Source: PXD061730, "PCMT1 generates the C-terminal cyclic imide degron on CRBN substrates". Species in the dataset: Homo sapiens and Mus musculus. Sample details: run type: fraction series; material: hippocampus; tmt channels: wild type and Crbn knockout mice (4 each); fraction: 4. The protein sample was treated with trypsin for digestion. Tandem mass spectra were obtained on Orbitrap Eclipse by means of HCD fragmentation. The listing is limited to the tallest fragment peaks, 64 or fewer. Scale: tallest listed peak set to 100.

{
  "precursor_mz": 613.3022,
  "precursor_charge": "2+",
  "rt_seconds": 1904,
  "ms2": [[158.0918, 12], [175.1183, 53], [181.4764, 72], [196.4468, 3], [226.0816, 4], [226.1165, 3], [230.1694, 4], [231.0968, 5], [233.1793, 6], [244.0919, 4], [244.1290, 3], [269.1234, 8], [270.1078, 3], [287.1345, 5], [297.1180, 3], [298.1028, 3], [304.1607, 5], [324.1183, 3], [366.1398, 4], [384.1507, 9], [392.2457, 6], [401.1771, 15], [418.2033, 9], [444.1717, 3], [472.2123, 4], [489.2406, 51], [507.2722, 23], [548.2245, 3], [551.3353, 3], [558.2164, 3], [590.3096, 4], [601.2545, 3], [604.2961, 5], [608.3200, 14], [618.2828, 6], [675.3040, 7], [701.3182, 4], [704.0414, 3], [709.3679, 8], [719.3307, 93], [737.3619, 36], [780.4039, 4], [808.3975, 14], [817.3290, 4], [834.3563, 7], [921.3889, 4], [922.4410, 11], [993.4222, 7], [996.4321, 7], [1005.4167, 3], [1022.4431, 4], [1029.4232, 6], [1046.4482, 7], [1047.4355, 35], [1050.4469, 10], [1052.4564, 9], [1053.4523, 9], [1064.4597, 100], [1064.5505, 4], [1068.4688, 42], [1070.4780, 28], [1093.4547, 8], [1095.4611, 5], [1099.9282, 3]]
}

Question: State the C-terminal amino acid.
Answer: R (arginine).

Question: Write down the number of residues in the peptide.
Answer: Length: 8 residues.

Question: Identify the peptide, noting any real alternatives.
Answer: (+304.21)-SDTEANER (near certain, 99%)

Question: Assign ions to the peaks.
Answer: 158.0918: y1-NH3; 175.1183: y1; 226.0816: int NE-H2O; 231.0968: int TE; 244.0919: int NE; 287.1345: y2-NH3; 304.1607: y2; 392.2457: b1; 401.1771: y3-NH3; 418.2033: y3; 444.1717: int EANE; 472.2123: y4-NH3; 489.2406: y4; 507.2722: b2; 590.3096: b3-H2O; 601.2545: y5-NH3; 604.2961: prec-H2O^2; 608.3200: b3; 618.2828: y5; 701.3182: y6-H2O; 709.3679: a4; 719.3307: y6; 737.3619: b4; 780.4039: a5; 808.3975: b5; 817.3290: y7-NH3; 834.3563: y7; 922.4410: b6

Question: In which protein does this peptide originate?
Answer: E3 ubiquitin-protein ligase pellino homolog 2 (PELI2, Q9HAT8, Homo sapiens), residues 326 to 333 (not unique: other genes encoding it, 1).

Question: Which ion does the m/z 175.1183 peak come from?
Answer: Peak at m/z 175.1183, assigned y1: the last residue (R), charge 1+.

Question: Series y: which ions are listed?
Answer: y1, y2, y3, y4, y5, y6 and y7.

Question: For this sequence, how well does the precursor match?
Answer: m/z (calc) = 613.3026; error = -0.7 ppm.